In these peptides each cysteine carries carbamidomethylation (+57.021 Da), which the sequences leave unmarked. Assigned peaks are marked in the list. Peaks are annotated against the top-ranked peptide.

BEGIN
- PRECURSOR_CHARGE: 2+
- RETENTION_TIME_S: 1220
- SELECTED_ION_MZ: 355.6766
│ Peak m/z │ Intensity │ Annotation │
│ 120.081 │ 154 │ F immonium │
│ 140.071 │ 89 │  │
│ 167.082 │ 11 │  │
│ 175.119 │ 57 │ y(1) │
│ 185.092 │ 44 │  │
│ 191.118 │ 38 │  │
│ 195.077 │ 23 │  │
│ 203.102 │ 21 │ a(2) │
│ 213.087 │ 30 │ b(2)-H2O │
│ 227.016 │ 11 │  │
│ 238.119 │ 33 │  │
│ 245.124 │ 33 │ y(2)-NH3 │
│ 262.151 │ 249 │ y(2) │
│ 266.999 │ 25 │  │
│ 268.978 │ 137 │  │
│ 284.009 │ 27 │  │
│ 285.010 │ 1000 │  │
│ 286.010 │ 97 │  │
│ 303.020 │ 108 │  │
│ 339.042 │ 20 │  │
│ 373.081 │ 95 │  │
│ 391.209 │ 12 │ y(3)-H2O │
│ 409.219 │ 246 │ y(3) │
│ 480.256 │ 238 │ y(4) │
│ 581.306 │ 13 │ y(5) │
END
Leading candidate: ETAFSR
ID confidence: confident
Modifications: none | Chemical formula: C30H47N9O11 | Monoisotopic mass: 709.3395 Da | Backbone bonds with an ion: 5 of 5 | Organism: Homo sapiens

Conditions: The analysed material came from Homo sapiens. Peptides were produced with trypsin as the protease. Fragmented by HCD.